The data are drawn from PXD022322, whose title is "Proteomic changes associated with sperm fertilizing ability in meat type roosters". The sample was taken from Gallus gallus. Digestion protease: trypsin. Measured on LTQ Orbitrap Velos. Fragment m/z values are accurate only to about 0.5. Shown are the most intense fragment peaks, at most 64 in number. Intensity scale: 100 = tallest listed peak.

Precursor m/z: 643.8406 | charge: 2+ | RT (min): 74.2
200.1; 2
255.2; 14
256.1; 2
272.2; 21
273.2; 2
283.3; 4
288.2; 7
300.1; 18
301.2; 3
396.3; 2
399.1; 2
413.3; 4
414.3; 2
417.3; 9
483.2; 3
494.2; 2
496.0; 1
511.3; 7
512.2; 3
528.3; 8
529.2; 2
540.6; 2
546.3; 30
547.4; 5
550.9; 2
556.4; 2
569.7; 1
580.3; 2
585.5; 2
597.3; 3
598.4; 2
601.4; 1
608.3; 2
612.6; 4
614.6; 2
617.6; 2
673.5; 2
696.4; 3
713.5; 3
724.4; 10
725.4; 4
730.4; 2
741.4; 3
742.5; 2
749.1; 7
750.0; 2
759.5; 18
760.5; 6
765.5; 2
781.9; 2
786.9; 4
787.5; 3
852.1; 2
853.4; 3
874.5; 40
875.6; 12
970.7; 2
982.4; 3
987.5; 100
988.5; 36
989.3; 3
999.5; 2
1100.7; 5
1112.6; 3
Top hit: WLLDNVEEIR (99%)
PTMs: none; Chemical formula: C58H91N15O18; Calculated monoisotopic mass: 1285.6667 Da; Precursor error: -0.0 ppm; Bonds covered: 8 of 9; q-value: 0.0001; Protein's organism: Gallus gallus; Stretches of unproven order: N5-V6
Assignments: 288.2 [y2] | 417.3 [y3] | 546.3 [y4] | 759.5 [y6] | 874.5 [y7] | 987.5 [y8] | 1100.7 [y9] | 300.1 [b2] | 413.3 [b3] | 528.3 [b4] | 999.5 [b8] | 1112.6 [b9] | 511.3 [b4-NH3] | 724.4 [b6-NH3] | 853.4 [b7-NH3] | 982.4 [b8-NH3] | 272.2 [a2] | 713.5 [a6] | 512.2 [b4-NH3 iso1] | 547.4 [y4 iso1] | 725.4 [b6-NH3 iso1] | 760.5 [y6 iso1] | 875.6 [y7 iso1] | 988.5 [y8 iso1]